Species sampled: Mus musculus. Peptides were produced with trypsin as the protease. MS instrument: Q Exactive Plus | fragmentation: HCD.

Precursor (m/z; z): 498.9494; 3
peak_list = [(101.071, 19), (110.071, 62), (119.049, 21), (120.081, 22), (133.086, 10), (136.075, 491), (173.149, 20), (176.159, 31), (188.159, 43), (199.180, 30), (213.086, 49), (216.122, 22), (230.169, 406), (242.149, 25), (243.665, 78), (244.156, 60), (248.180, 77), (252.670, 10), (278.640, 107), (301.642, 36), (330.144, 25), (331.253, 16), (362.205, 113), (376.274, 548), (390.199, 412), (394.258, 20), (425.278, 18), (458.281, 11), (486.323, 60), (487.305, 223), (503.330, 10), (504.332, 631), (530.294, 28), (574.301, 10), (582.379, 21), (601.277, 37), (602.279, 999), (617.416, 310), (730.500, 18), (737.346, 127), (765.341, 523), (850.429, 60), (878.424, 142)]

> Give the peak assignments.
376.274 (y1), 504.332 (y2), 252.670 (y2++), 617.416 (y3), 730.500 (y4), 390.199 (b1), 602.279 (b3), 765.341 (b4), 878.424 (b5), 486.323 (y2-H2O), 487.305 (y2-NH3), 244.156 (y2-NH3++), 362.205 (a1), 737.346 (a4), 850.429 (a5), 213.086 (internal PD), 242.149 (internal IQ), 101.071 (imm(Q)), 136.075 (imm(Y)), 230.169 (whole tag)

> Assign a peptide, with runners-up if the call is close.
[TMT6plex]-C[Carbamidomethyl]PDYIIQK[TMT6plex]
ID confidence: confident, 99%
Close rivals: none close

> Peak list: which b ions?
b1, b3, b4 and b5.

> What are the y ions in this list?
y1, y2, y3 and y4.